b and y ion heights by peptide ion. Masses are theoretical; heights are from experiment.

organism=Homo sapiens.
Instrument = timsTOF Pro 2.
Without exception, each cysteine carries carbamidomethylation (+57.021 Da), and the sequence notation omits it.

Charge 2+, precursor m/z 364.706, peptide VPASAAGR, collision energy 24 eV
232.1404|20 [y2], 303.1775|13 [y3], 374.2146|10 [y4], 461.2467|42 [y5], 532.2838|100 [y6]
629.3365|51 [y7]

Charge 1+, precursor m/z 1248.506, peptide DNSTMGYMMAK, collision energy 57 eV
317.1092|53 [b3], 418.1569|40 [b4], 480.2309|62 [y4], 606.2188|89 [b6], 643.2942|100 [y5]
700.3157|95 [y6], 769.2821|84 [b7], 831.3561|56 [y7], 900.3226|41 [b8], 932.4039|51 [y8]
1019.4359|57 [y9], 1031.3632|12 [b9], 1102.4003|61 [b10], 1133.4788|11 [y10]

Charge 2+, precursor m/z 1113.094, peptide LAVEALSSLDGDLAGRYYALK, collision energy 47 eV
484.2766|80 [b5], 494.2973|97 [y4], 597.3607|91 [b6], 684.3926|82 [b7], 771.4247|63 [b8]
870.4832|63 [y7], 999.5357|60 [b10], 1054.6044|15 [y9], 1171.5841|35 [b12], 1226.6528|100 [y11]
1341.6797|69 [y12], 1454.7638|38 [y13], 1541.7958|60 [y14]

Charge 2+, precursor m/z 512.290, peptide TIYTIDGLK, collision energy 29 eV
215.1390|1 [b2], 317.2183|6 [y3], 378.2024|3 [b3], 432.2453|4 [y4], 479.2500|1 [b4]
545.3293|8 [y5], 646.3770|20 [y6], 764.3825|1 [b7], 809.4404|100 [y7], 922.5244|1 [y8]

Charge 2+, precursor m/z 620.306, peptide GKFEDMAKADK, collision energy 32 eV
262.1397|29 [y2], 333.1768|64 [y3], 333.1921|63 [b3], 461.2718|39 [y4], 462.2347|44 [b4]
532.3090|69 [y5], 577.2617|100 [b5], 663.3494|47 [y6], 708.3021|31 [b6], 778.3763|44 [y7]
907.4189|87 [y8], 907.4342|21 [b8], 978.4713|39 [b9], 1054.4874|72 [y9], 1093.4983|17 [b10]

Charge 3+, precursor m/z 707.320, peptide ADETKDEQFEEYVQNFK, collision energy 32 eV
294.1812|15 [y2], 318.1792|21 [y5++], 399.7109|23 [y6++], 408.2242|17 [y3], 417.1616|20 [b4]
459.1960|7 [b8++], 464.2322|18 [y7++], 528.7535|20 [y8++], 532.7302|20 [b9++], 536.2827|63 [y4]
545.2566|12 [b5], 597.2515|14 [b10++], 635.3511|54 [y5], 660.2835|13 [b6], 661.7728|19 [b11++]
666.3170|12 [y10++], 743.3044|14 [b12++], 788.3517|24 [y12++], 789.3261|19 [b7], 792.8386|8 [b13++]
798.4145|46 [y6], 852.3992|27 [y13++], 856.8679|13 [b14++], 902.9230|13 [y14++], 917.3847|56 [b8]
927.4570|100 [y7], 967.4443|56 [y15++], 1024.9578|21 [y16++], 1056.4996|34 [y8], 1064.4531|48 [b9]
1193.4957|6 [b10], 1203.5681|15 [y9], 1322.5383|9 [b11], 1485.6016|8 [b12]

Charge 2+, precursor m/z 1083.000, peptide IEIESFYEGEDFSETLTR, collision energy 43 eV
243.1339|59 [b2], 276.1666|61 [y2], 356.2180|36 [b3], 389.2507|43 [y3], 485.2606|49 [b4]
490.2984|25 [y4], 572.2926|69 [b5], 619.3409|46 [y5], 706.3730|66 [y6], 719.3610|87 [b6]
853.4414|43 [y7], 882.4244|100 [b7], 968.4683|93 [y8], 1011.4670|56 [b8], 1068.4884|8 [b9]
1097.5110|30 [y9], 1154.5323|82 [y10], 1197.5310|21 [b10], 1283.5750|63 [y11], 1312.5580|16 [b11]
1446.6383|33 [y12], 1459.6263|13 [b12], 1546.6584|10 [b13], 1593.7068|19 [y13], 1675.7010|10 [b14]
1680.7388|5 [y14]

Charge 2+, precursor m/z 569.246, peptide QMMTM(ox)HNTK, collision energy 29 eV
248.1605|93 [y2], 362.2034|70 [y3], 499.2623|70 [y4], 646.2977|14 [y5], 747.3454|100 [y6]
878.3859|48 [y7], 890.3317|34 [b7], 1009.4264|47 [y8]